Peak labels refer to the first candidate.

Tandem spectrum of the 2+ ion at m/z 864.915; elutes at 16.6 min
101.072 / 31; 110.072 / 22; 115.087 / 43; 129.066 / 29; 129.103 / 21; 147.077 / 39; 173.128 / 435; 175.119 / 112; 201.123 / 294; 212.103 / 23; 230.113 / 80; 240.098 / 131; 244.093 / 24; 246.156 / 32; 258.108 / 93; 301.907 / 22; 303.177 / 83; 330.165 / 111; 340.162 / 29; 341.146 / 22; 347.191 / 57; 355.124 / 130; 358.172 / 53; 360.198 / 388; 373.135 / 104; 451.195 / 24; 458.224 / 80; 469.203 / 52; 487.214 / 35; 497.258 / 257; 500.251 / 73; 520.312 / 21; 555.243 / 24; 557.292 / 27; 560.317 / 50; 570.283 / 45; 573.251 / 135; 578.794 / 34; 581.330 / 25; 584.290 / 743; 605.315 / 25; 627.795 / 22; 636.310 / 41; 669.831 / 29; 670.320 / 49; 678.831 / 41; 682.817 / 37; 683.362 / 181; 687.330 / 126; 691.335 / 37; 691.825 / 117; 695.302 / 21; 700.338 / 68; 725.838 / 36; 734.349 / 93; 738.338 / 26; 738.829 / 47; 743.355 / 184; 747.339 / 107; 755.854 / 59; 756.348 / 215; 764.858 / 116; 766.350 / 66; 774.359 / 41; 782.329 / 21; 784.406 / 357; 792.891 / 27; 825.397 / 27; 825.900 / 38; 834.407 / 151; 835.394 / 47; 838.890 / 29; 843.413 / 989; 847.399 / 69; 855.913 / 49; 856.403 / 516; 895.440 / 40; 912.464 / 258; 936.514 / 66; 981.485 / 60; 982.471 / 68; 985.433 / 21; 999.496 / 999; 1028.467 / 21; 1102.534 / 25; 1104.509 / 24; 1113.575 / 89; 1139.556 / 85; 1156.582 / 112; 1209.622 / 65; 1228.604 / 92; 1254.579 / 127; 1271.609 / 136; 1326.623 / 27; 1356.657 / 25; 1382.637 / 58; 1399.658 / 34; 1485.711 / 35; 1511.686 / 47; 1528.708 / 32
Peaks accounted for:
175.119: y1 +R
246.156: y2 +A
303.177: y3 +G
360.198: y4 +G
497.258: y5 +H
584.290: y6 +S
683.362: y7 +V
784.406: y8 +T
912.464: y9 +Q
999.496: y10 +S
500.251: y10^2+
1156.582: y11 +R(cit)
578.794: y11^2+
1271.609: y12 +D
636.310: y12^2+
1399.658: y13 +Q
700.338: y13^2+
1528.708: y14 +E
764.858: y14^2+
201.123: b2 +TV
330.165: b3 +E
458.224: b4 +Q
573.251: b5 +D
895.440: y9-NH3
981.485: y10-H2O
982.471: y10-NH3
1139.556: y11-NH3
570.283: y11-NH3^2+
1254.579: y12-NH3
627.795: y12-NH3^2+
1382.637: y13-NH3
691.335: y13-H2O^2+
691.825: y13-NH3^2+
1511.686: y14-NH3
755.854: y14-H2O^2+
756.348: y14-NH3^2+
555.243: b5-H2O
1028.467: b9-H2O
173.128: a2
855.913: parent-H2O^2+
856.403: parent-NH3^2+
129.066: GA internal
212.103: QT-H2O internal
230.113: QT internal
240.098: EQ-H2O internal
244.093: QD internal
258.108: EQ internal
355.124: EQD-H2O internal
373.135: EQD internal
101.072: imm(Q)
110.072: imm(H)
Proposed sequence: TVEQDR(cit)SQTVSHGGAR - high, 99%
Mods: citrullination on R6
Protein match: Cornulin (CRNN, Q9UBG3)
Position in protein: 357-372
Measured neutral mass: 1727.815 Da

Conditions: Species: Homo sapiens. The sample: material: saliva; clinical group: healthy; fraction: 6. These are HCD spectra.